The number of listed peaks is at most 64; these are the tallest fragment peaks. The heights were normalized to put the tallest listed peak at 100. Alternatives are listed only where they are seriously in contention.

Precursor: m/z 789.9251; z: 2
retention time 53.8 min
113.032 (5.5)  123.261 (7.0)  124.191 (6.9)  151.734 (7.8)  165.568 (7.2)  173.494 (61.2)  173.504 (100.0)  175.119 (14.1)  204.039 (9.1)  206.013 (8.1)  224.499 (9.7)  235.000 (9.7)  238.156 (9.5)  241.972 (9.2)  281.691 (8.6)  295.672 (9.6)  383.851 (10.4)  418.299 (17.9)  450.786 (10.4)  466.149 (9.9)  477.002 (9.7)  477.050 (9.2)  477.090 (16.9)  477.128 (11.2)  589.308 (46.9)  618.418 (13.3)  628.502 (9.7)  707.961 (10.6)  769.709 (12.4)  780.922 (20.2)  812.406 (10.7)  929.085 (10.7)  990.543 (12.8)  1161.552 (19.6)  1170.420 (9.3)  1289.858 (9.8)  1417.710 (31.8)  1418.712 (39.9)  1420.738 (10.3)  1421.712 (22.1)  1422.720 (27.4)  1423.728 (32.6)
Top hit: [+304.2071]-LTVQEDAAASNR (90%)
Modifications: a TMTpro tag on the N-terminus
Chemical formula: C59[13C]7H112N18[15N]2O24
Precursor error: +1.4 ppm
Bonds covered: 4 of 11
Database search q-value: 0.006
Assigned peaks:
- 175.119: y1
- 418.299: b1
- 589.308: y6
- 618.418: b3
- 780.922: p-H2O++
- 990.543: b6
- 1161.552: y11

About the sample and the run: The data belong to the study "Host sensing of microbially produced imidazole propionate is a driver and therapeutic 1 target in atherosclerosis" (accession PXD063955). The sample analysed here came from Mus musculus. Protein cleavage by trypsin. Instrument used: Orbitrap Fusion. Fragmentation used: HCD.